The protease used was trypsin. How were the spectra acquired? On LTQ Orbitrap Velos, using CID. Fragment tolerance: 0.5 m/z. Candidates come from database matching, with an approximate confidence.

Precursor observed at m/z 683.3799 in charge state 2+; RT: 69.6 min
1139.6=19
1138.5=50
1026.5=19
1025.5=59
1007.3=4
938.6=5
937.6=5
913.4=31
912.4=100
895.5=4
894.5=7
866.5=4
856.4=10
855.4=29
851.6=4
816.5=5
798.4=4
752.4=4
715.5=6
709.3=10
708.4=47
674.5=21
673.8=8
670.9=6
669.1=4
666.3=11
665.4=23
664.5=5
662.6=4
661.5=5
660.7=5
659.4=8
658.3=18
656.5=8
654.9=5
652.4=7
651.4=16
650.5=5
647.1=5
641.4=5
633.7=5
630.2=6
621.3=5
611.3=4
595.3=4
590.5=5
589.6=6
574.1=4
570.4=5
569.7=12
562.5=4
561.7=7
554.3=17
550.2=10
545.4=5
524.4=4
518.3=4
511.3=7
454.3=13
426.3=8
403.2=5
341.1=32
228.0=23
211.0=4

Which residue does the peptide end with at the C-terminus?
That is arginine (R).

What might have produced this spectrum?
VQLIGFGTFEVR
Estimated confidence: near certain

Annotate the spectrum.
  211.0 b2-NH3
  228.0 b2
  341.1 b3
  403.2 y3
  426.3 a4
  454.3 b4
  511.3 b5
  550.2 y4
  569.7 y10(2+)
  651.4 y5
  652.4 y5 iso1
  658.3 b6
  659.4 b6 iso1
  674.5 p-H2O(2+)
  708.4 y6
  709.3 y6 iso1
  715.5 b7
  798.4 b8-H2O
  816.5 b8
  855.4 y7
  856.4 y7 iso1
  894.5 y8-H2O
  895.5 y8-H2O iso1
  912.4 y8
  913.4 y8 iso1
  1025.5 y9
  1026.5 y9 iso1
  1138.5 y10
  1139.6 y10 iso1

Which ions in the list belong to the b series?
b2, b3, b4, b5, b6, b7 and b8.

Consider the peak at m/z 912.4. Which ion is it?
Peak m/z 912.4 -> y8: the last 8 residues (GFGTFEVR), charge 1+.

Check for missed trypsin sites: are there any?
There are none.

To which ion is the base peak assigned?
Peak m/z 912.4 -> y8: the last 8 residues (GFGTFEVR), charge 1+.